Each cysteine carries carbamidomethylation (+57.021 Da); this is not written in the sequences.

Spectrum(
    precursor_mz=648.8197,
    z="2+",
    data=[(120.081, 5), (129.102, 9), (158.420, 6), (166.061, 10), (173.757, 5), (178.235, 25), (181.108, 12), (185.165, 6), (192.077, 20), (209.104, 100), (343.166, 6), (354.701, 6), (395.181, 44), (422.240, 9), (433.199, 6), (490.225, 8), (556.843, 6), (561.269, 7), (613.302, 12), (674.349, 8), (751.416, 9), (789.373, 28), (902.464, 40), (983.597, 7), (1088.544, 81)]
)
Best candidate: AHWIDLANNDK, secure, 99%
Modifications: none
Elemental formula: C57H85N17O18
Calculated monoisotopic mass: 1295.6258 Da
Intensity explained: 73%
Bond coverage: 7 of 10
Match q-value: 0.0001
Neutral mass: 1295.625 Da
Annotated peaks: y1-H2O+ = 129.102; a2+ = 181.108; b2+ = 209.104; b3+ = 395.181; y4+ = 490.225; y5+ = 561.269; y10++ = 613.302; y6+ = 674.349; y7+ = 789.373; y8+ = 902.464; y9+ = 1088.544

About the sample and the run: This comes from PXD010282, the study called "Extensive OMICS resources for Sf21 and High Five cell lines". The study's record names Spodoptera frugiperda and Trichoplusia ni. The sample: strain: High Five; material: cells; extract: tryptic peptides, high pH reversed-phase prefractionated; method: MaxQuant Andromeda peak list, HCD FTMS. Protein digestion was performed with trypsin. Fragment peaks have been charge-reduced to 1+ wherever their charge could be determined.